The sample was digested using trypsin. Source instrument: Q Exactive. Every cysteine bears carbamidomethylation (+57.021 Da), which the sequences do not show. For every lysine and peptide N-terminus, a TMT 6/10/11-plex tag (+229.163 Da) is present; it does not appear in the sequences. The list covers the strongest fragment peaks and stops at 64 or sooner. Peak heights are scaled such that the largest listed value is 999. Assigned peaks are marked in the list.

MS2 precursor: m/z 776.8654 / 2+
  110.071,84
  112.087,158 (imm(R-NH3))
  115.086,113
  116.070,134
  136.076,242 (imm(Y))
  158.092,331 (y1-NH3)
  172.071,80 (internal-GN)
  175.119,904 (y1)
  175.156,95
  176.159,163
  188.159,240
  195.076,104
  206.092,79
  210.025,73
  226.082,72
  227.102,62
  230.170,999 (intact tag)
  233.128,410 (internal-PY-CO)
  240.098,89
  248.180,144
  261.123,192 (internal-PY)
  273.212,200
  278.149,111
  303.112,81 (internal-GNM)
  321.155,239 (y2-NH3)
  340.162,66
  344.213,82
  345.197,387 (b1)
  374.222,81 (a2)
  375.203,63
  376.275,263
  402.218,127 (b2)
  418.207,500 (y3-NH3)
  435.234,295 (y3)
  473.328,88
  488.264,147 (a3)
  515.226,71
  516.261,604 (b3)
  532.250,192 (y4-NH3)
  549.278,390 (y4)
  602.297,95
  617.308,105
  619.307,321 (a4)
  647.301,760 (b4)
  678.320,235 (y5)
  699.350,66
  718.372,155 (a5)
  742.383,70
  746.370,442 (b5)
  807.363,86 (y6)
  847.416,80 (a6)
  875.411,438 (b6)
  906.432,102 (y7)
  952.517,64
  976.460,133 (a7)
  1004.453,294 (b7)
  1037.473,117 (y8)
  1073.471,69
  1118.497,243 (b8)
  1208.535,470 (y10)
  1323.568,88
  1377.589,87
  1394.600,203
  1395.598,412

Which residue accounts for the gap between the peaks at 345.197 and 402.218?
The match is glycine (G): gap 57.021, residue mass 57.021.

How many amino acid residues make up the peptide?
A total of 11 residues.

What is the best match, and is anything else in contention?
DGNMVEENPYR
Confidence: very strong
Other candidates: none found
Probable co-eluting peptide: DQEPIPQNIDR (2+, m/z 777.41): 602.297 -> b3; 699.350 -> b4; 742.383 -> y6; 952.517 -> y8